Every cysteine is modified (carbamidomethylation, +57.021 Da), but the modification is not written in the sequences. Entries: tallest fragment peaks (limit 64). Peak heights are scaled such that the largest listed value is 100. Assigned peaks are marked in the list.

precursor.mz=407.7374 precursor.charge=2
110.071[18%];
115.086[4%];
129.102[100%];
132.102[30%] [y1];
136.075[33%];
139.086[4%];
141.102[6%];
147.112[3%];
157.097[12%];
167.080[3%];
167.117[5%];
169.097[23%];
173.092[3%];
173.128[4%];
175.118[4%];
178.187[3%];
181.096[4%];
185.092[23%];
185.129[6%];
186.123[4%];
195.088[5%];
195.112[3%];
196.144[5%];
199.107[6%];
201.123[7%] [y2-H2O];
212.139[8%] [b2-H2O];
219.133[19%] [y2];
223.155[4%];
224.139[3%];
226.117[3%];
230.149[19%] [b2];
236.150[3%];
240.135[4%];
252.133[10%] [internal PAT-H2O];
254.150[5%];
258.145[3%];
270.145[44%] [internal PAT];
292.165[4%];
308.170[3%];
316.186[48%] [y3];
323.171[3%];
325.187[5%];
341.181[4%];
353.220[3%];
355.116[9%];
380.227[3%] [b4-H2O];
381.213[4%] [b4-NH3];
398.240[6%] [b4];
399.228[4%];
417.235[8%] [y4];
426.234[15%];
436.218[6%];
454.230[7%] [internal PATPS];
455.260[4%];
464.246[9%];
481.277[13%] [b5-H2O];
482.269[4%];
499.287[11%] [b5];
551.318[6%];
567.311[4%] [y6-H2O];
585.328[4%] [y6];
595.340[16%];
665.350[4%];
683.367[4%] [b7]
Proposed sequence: TKPATPSL, very strong, 99%
Monoisotopic mass: 813.4596 Da
Precursor error: +0.8 ppm
Share of listed intensity explained: 38%
Bonds covered: 5 of 7
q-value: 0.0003
Precursor neutral mass: 813.460 Da

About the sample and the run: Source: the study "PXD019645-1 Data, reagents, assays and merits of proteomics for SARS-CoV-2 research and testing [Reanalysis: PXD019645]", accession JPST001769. Cell line proteomes, likely fractionated for deep coverage and in part stable isotope labelled; LC-MS/MS on Orbitrap Fusion Lumos; reprocessed with MaxQuant. The sample was digested using trypsin. Recorded on Orbitrap Fusion Lumos.